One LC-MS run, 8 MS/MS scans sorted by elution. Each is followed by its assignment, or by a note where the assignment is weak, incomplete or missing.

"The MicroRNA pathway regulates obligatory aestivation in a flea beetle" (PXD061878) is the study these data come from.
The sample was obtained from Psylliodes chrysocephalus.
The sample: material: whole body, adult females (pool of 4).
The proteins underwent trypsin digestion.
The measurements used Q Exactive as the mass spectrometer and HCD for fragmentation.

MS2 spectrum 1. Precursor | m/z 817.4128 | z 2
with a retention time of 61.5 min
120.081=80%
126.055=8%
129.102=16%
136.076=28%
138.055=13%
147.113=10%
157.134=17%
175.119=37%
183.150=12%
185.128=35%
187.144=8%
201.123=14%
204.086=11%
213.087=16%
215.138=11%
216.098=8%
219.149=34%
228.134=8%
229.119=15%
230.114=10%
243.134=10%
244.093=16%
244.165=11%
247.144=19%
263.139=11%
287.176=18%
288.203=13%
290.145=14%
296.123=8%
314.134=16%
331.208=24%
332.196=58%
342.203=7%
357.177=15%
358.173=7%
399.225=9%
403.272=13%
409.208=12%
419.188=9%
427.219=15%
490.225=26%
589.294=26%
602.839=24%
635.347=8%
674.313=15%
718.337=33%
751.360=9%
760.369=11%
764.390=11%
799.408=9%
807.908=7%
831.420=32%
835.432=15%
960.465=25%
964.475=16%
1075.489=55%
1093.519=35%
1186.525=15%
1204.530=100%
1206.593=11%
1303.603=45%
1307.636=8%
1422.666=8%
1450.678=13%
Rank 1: LPDTIEEAEAFEIR with an M+1 precursor 0.99
Mods: none
Bonds covered: 11 of 13
Order not shown by the fragments: A10-E12
Peak labels:
m/z 175.119: y1+
m/z 288.203: y2+
m/z 635.347: y5+
m/z 764.390: y6+
m/z 835.432: y7+
m/z 964.475: y8+
m/z 1093.519: y9+
m/z 1206.593: y10+
m/z 1307.636: y11+
m/z 1422.666: y12+
m/z 760.369: y13++
m/z 427.219: b4+
m/z 751.360: y13-H2O++
m/z 409.208: b4-H2O+
m/z 183.150: a2+
m/z 399.225: a4+
m/z 807.908: p-H2O++
m/z 296.123: internal-PDT-H2O
m/z 314.134: internal-PDT
m/z 120.081: imm(F)

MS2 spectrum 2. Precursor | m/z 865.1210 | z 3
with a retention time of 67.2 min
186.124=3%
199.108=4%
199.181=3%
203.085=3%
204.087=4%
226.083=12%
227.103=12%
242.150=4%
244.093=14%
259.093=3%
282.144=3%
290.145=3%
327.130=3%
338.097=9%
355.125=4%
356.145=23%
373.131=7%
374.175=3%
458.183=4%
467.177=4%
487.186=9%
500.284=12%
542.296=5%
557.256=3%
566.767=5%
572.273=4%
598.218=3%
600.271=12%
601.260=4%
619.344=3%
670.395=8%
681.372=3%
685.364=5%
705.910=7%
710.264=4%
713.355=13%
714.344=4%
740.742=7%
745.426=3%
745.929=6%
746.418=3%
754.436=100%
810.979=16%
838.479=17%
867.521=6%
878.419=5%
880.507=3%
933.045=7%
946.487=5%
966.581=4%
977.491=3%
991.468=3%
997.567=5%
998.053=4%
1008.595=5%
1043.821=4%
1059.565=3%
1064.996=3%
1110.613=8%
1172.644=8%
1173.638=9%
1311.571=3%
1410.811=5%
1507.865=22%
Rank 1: ENEPEEMLLPPSFIKPLQPANAK with an M+1 precursor 0.99
Mods: none
Bonds covered: 11 of 22
Order not shown by the fragments: E1-N2, P4-E5, P11-I14, P16-Q18, P19-K23
Peak labels:
m/z 500.284: y5+
m/z 838.479: y8+
m/z 966.581: y9+
m/z 1410.811: y13+
m/z 705.910: y13++
m/z 1507.865: y14+
m/z 754.436: y14++
m/z 810.979: y15++
m/z 867.521: y16++
m/z 933.045: y17++
m/z 997.567: y18++
m/z 1110.613: y20++
m/z 740.742: y20+++
m/z 244.093: b2+
m/z 745.426: y14-H2O++
m/z 745.929: y14-NH3++
m/z 226.083: b2-H2O+
m/z 355.125: b3-H2O+
m/z 710.264: b6-H2O+
m/z 199.108: internal-EP-CO
m/z 227.103: internal-EP
m/z 242.150: internal-LQ
m/z 259.093: internal-EE
m/z 282.144: internal-PPS
m/z 356.145: internal-EPE
m/z 374.175: internal-EML
m/z 487.186: internal-PEEM
m/z 542.296: internal-PPSFI
m/z 600.271: internal-PEEML
m/z 670.395: internal-PPSFIK
m/z 713.355: internal-PEEMLL

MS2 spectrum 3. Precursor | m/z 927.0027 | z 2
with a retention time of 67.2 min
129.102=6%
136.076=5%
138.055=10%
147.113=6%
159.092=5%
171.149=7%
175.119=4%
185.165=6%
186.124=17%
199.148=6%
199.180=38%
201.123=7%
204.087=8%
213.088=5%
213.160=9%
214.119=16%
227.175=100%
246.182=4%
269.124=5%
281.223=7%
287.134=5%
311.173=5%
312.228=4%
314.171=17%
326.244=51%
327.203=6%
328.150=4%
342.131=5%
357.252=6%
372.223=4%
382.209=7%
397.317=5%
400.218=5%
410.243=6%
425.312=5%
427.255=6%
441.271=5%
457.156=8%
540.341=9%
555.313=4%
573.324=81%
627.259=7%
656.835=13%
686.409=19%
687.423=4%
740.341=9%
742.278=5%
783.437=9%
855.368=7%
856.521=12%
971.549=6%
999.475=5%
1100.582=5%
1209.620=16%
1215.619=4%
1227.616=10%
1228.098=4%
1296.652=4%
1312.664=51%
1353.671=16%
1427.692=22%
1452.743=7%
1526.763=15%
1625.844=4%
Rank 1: ILVVDPDEDGIIPTEVK with an M+1 precursor 0.99
Mods: none
Bonds covered: 12 of 16
Order not shown by the fragments: G10-I11, P13-E15
Peak labels:
m/z 147.113: y1+
m/z 246.182: y2+
m/z 573.324: y5+
m/z 686.409: y6+
m/z 856.521: y8+
m/z 971.549: y9+
m/z 1100.582: y10+
m/z 1215.619: y11+
m/z 1312.664: y12+
m/z 656.835: y12++
m/z 1427.692: y13+
m/z 1526.763: y14+
m/z 1625.844: y15+
m/z 227.175: b2+
m/z 326.244: b3+
m/z 425.312: b4+
m/z 540.341: b5+
m/z 129.102: y1-H2O+
m/z 555.313: y5-H2O+
m/z 199.180: a2+
m/z 397.317: a4+
m/z 185.165: internal-LV-CO
m/z 213.088: internal-DP
m/z 213.160: internal-LV
m/z 312.228: internal-LVV
m/z 314.171: internal-VVD
m/z 328.150: internal-PTE
m/z 342.131: internal-PDE
m/z 427.255: internal-LVVD
m/z 457.156: internal-DPDE
m/z 627.259: internal-PDEDGI

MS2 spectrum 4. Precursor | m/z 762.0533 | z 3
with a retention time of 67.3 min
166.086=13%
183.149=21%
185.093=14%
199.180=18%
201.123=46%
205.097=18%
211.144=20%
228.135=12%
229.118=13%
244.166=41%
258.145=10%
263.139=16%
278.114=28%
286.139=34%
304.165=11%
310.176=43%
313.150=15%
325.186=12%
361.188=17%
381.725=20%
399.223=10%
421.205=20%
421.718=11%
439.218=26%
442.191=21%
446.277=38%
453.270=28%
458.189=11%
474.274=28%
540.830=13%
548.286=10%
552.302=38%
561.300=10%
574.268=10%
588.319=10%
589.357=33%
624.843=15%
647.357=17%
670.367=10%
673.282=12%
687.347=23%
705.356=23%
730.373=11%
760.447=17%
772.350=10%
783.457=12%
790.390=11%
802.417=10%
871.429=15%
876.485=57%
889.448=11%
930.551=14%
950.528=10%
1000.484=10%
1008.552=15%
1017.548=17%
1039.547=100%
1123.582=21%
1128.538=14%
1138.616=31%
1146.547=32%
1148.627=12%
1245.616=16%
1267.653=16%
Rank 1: FGVGISGSPSQQ[Deamidated]VYNPILEYK 0.75; FGVGISGSPSQ[Deamidated]QVYNPILEYK 0.20
Too few site-determining ions to place the modification firmly.
Peak labels, taking the likeliest candidate:
m/z 310.176: y2+
m/z 439.218: y3+
m/z 552.302: y4+
m/z 381.725: y6++
m/z 876.485: y7+
m/z 1039.547: y8+
m/z 1138.616: y9+
m/z 1267.653: y10+
m/z 790.390: y13++
m/z 205.097: b2+
m/z 304.165: b3+
m/z 361.188: b4+
m/z 474.274: b5+
m/z 561.300: b6+
m/z 705.356: b8+
m/z 802.417: b9+
m/z 889.448: b10+
m/z 1146.547: b12+
m/z 1245.616: b13+
m/z 421.205: y3-H2O+
m/z 687.347: b8-H2O+
m/z 871.429: b10-H2O+
m/z 1000.484: b11-NH3+
m/z 1128.538: b12-H2O+
m/z 446.277: a5+
m/z 183.149: internal-PI-CO
m/z 185.093: internal-SP
m/z 201.123: internal-IS
m/z 211.144: internal-PI
m/z 229.118: internal-Q[Deamidated]V
m/z 258.145: internal-GIS
m/z 263.139: internal-VY
m/z 278.114: internal-YN
m/z 313.150: internal-PSQ
m/z 325.186: internal-NPI
m/z 442.191: internal-PSQQ[Deamidated]
m/z 453.270: internal-PILE

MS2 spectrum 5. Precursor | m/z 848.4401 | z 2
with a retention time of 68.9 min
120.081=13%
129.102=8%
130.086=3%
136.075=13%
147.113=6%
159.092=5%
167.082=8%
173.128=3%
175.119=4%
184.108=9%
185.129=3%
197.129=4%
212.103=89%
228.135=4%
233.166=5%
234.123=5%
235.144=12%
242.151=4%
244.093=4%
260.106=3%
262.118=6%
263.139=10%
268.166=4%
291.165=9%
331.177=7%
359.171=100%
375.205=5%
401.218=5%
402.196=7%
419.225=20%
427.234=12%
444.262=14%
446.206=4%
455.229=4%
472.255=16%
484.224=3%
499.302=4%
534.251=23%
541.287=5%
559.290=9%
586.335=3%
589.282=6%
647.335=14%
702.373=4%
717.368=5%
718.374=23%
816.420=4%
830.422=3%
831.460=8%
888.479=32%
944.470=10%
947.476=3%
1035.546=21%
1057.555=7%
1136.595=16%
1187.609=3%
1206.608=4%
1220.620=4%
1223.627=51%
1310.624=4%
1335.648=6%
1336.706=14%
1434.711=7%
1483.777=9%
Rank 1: PNFISTFGLAIDQGSK with an M+1 precursor 0.90
Mods: none
Bonds covered: 13 of 15
Order not shown by the fragments: P1-N2, G14-S15
Peak labels:
m/z 147.113: y1+
m/z 291.165: y3+
m/z 419.225: y4+
m/z 534.251: y5+
m/z 647.335: y6+
m/z 718.374: y7+
m/z 831.460: y8+
m/z 888.479: y9+
m/z 1035.546: y10+
m/z 1136.595: y11+
m/z 1223.627: y12+
m/z 1336.706: y13+
m/z 1483.777: y14+
m/z 212.103: b2+
m/z 359.171: b3+
m/z 472.255: b4+
m/z 559.290: b5+
m/z 129.102: y1-H2O+
m/z 130.086: y1-NH3+
m/z 401.218: y4-H2O+
m/z 402.196: y4-NH3+
m/z 1206.608: y12-NH3+
m/z 455.229: b4-NH3+
m/z 184.108: a2+
m/z 331.177: a3+
m/z 444.262: a4+
m/z 185.129: internal-LA
m/z 234.123: internal-NF-CO
m/z 242.151: internal-GLA
m/z 244.093: internal-DQ
m/z 262.118: internal-NF
m/z 375.205: internal-NFI
m/z 120.081: imm(F)

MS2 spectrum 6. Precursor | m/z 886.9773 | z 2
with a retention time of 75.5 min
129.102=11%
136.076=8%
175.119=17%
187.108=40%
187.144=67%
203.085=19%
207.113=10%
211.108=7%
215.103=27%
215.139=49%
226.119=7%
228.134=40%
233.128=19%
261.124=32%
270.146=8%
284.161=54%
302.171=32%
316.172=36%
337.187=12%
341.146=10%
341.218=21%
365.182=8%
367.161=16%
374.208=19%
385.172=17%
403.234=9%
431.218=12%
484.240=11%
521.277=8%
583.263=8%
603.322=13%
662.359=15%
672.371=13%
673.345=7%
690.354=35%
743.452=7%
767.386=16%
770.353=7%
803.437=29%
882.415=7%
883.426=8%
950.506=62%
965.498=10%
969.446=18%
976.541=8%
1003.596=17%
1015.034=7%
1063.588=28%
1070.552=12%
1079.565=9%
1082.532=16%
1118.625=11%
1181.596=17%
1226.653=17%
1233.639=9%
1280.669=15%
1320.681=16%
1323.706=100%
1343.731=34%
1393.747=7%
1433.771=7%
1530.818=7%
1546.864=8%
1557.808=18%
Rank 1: TISFPYIFLSTQQAR with an M+1 precursor 0.99
Mods: none
Bonds covered: 10 of 14
Order not shown by the fragments: T1-I2, T11-A14
Peak labels:
m/z 175.119: y1+
m/z 603.322: y5+
m/z 690.354: y6+
m/z 803.437: y7+
m/z 950.506: y8+
m/z 1063.588: y9+
m/z 1226.653: y10+
m/z 1323.706: y11+
m/z 662.359: y11++
m/z 1557.808: y13+
m/z 215.139: b2+
m/z 302.171: b3+
m/z 284.161: b3-H2O+
m/z 187.144: a2+
m/z 233.128: internal-PY-CO
m/z 261.124: internal-PY
m/z 374.208: internal-PYI
m/z 521.277: internal-FPYI
m/z 136.076: imm(Y)

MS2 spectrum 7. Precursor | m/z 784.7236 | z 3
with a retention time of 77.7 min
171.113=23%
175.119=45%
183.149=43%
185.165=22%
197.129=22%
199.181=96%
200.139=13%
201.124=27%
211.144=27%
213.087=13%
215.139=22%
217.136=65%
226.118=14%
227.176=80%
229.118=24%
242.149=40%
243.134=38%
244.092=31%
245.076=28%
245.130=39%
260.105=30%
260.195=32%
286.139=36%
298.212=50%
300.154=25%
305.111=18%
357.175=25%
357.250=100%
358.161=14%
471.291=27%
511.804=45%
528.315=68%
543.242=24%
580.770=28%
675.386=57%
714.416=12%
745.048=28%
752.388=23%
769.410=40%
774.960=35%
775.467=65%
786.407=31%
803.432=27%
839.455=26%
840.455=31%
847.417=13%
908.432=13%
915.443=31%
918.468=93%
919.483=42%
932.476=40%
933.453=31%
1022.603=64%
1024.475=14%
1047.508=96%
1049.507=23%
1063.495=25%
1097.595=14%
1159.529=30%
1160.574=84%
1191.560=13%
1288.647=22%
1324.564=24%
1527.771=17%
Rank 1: LLALDNEYMQLEDQFGNPIK with an M+1 precursor 0.99
Mods: none
Bonds covered: 14 of 19
Order not shown by the fragments: L4-E7, I19-K20
Peak labels:
m/z 260.195: y2+
m/z 357.250: y3+
m/z 471.291: y4+
m/z 528.315: y5+
m/z 675.386: y6+
m/z 803.432: y7+
m/z 918.468: y8+
m/z 1047.508: y9+
m/z 1160.574: y10+
m/z 1288.647: y11+
m/z 227.176: b2+
m/z 298.212: b3+
m/z 769.410: b7+
m/z 932.476: b8+
m/z 1063.495: b9+
m/z 1191.560: b10+
m/z 786.407: y7-NH3+
m/z 752.388: b7-NH3+
m/z 915.443: b8-NH3+
m/z 199.181: a2+
m/z 183.149: internal-PI-CO
m/z 201.124: internal-LD-CO
m/z 211.144: internal-PI
m/z 215.139: internal-LE-CO
m/z 229.118: internal-LD
m/z 242.149: internal-QL
m/z 243.134: internal-LE
m/z 244.092: internal-NE
m/z 245.076: internal-ED
m/z 260.105: internal-MQ
m/z 300.154: internal-ALD
m/z 358.161: internal-LED

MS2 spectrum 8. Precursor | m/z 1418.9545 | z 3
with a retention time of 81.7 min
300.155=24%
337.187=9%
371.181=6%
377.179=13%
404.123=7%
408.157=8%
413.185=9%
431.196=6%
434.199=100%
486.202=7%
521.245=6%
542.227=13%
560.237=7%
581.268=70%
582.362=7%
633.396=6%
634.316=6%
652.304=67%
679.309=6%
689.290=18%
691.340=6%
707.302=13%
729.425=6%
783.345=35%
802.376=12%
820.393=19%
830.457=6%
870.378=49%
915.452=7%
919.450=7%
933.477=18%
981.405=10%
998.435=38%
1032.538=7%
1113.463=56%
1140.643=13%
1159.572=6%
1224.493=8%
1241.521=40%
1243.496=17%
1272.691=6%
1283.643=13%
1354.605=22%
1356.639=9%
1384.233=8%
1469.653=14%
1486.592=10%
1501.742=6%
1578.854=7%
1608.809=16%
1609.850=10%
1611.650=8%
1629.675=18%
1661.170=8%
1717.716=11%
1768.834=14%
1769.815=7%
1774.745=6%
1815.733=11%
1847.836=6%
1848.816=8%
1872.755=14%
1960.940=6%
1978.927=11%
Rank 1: EGIMEFLLVNHPLDC[Carbamidomethyl]PIC[Carbamidomethyl]DQGGEC[Carbamidomethyl]DLQDQSMAFGSDR with an M+1 precursor 0.99
Mods: carbamidomethylation on C15, carbamidomethylation on C18 and carbamidomethylation on C24
Bonds covered: 23 of 36
Order not shown by the fragments: E1-I3, N10-H11, P12-D14, P16-Q20, G22-E23, C24-D25, S35-R37
Peak labels:
m/z 377.179: y3+
m/z 434.199: y4+
m/z 581.268: y5+
m/z 652.304: y6+
m/z 783.345: y7+
m/z 870.378: y8+
m/z 998.435: y9+
m/z 1113.463: y10+
m/z 1241.521: y11+
m/z 1354.605: y12+
m/z 1629.675: y14+
m/z 1815.733: y16+
m/z 1872.755: y17+
m/z 1243.496: y22++
m/z 1611.650: y28++
m/z 1661.170: y29++
m/z 1717.716: y30++
m/z 300.155: b3+
m/z 431.196: b4+
m/z 560.237: b5+
m/z 707.302: b6+
m/z 820.393: b7+
m/z 933.477: b8+
m/z 1032.538: b9+
m/z 1283.643: b11+
m/z 1608.809: b14+
m/z 1768.834: b15+
m/z 981.405: y9-NH3+
m/z 1224.493: y11-NH3+
m/z 413.185: b4-H2O+
m/z 542.227: b5-H2O+
m/z 689.290: b6-H2O+
m/z 802.376: b7-H2O+
m/z 679.309: a6+
m/z 404.123: internal-C[Carbamidomethyl]DQ
m/z 408.157: internal-MEF
m/z 486.202: internal-PLDC[Carbamidomethyl]
m/z 521.245: internal-IMEF